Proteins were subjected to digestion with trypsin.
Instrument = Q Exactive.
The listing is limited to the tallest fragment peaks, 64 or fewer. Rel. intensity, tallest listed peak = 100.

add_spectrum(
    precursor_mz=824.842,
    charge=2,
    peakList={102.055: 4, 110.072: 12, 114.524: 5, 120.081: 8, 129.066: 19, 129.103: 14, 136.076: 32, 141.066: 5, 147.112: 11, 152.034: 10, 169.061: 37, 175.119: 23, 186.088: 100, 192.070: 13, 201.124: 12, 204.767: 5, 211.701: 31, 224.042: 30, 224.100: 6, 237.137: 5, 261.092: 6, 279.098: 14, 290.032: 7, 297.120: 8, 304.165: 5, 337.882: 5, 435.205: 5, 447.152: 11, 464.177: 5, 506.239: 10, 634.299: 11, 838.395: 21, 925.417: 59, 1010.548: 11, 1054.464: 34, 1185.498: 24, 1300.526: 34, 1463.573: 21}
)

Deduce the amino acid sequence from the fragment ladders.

A neutral mass of 1647.669 Da follows from the precursor at m/z 824.842 with charge 2+.

Reading the y ions from the C-terminus, with water plus a proton (19.018) as the start:
y1 175.119: +156.101 = R
y2 304.165: +129.046 = E
y3 435.205: +131.040 = M
y4 506.239: +71.034 = A
y5 634.299: +128.060 = Q
y7 838.395: +204.096 = a gap (could be F + G, in either order)
y8 925.417: +87.022 = S
y9 1054.464: +129.047 = E
y10 1185.498: +131.034 = M
y11 1300.526: +115.028 = D
y12 1463.573: +163.047 = Y
Delta mass, final y ion to intact peptide (MH+): 185.10 = a gap (could be G + K, in either order)

b ladder, starting at 1.007 for a proton, read from the N-terminus:
b2 186.088: +185.081 = a gap (could be A + N, or G + Q, in either order)
b4 464.177: +278.089 = a gap (could be D + Y, or F + M, or M + M(+15.99), in either order)

What the steps support is <185.081>YDMES<204.096>QAMER; they leave the rest open.

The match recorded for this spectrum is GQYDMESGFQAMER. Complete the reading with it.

GQ weighs 185.080, for the gap of 185.081.
GF weighs 204.090, for the gap of 204.096.
Total: 1647.666 Da calculated, 1647.669 Da from the precursor.

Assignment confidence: 99%
Peaks accounted for: y1 (175.119); y2 (304.165); y3 (435.205); y4 (506.239); y5 (634.299); y7 (838.395); y8 (925.417); y9 (1054.464); y10 (1185.498); y11 (1300.526); y12 (1463.573); b2 (186.088); b4 (464.177); b2-NH3 (169.061); b4-NH3 (447.152); internal ME (261.092); internal YD (279.098); imm(E) (102.055); imm(F) (120.081); imm(Y) (136.076)